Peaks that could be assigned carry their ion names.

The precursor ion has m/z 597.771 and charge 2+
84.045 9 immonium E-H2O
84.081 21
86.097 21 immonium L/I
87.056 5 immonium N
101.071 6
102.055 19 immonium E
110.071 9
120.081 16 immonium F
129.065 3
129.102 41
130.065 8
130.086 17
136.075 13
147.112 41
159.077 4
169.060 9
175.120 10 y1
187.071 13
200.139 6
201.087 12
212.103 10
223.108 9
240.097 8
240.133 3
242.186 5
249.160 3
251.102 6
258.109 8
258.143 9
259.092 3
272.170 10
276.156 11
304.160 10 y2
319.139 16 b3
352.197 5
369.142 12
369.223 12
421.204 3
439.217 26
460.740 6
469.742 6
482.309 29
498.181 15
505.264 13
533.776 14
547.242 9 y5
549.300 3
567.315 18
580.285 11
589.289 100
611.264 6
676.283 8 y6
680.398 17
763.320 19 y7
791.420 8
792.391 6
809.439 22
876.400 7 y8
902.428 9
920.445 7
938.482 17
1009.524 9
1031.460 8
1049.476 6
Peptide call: FGNLSEGADER (0.90)
Chemical formula: C49H75N15O20
Intensity explained: 18%
Backbone bonds with an ion: 6 of 10
Species: Nasonia vitripennis

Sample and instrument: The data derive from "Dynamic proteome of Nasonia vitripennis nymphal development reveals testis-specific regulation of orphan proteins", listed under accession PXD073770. The specimen is from Nasonia vitripennis. Enzyme used for proteolysis: trypsin. The instrument in this experiment was Q Exactive HF.